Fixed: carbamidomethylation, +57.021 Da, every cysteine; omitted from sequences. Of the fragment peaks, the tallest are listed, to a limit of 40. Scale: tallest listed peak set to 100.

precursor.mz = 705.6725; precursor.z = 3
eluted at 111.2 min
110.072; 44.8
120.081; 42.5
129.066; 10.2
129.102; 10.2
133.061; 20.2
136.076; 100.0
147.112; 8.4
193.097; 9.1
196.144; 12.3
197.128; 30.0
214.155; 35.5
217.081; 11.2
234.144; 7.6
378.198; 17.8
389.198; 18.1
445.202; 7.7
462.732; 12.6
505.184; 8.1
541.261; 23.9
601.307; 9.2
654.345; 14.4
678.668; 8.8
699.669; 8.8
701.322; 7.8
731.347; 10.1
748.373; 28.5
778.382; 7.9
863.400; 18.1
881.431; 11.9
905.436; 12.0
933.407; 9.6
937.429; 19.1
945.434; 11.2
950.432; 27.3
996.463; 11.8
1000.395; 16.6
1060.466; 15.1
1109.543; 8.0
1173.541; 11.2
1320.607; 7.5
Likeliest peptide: QISEVTHFIDGSM[+15.9949]IYGSSK
Posterior probability: 0.99
Lower-ranked matches: none found
Modified residues: oxidation on M13
Error: -1.6 ppm
Share of listed intensity explained: 67%
Bond coverage: 10 of 18
Precursor neutral mass: 2113.996 Da
Order not fixed by the main ion series: Q1-I2, S3-H7, G11-M13, G16-S17
Peak annotations: 136.076: imm(Y) | 110.072: imm(H) | 120.081: imm(F) | 214.155: a(2) | 541.261: y(5) | 937.429: y(17)²⁺ | 389.198: b(7)-H2O²⁺ | 378.198: y(4) | 1060.466: y(10) | 654.345: y(6) | 462.732: b(8)-H2O²⁺ | 905.436: y(17)-CH4SO²⁺ | 881.431: y(9)-CH4SO | 996.463: y(10)-CH4SO | 217.081: int(SE) | 945.434: y(9) | 1173.541: y(11) | 129.102: y(1)-H2O | 699.669: prec-H2O³⁺ | 147.112: y(1) | 1109.543: y(11)-CH4SO | 778.382: b(7)-NH3 | 234.144: y(2) | 1320.607: y(12)

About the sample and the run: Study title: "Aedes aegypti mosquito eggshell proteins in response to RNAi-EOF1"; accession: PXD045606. Material from Aedes aegypti aegypti was analysed. The sample: material: eggshell from mature ovarian follicles; extract: 6 M guanidine hydrochloride extraction, gel band; time: 4 days after blood meal. The protease here was trypsin. Data acquired on Q Exactive Plus.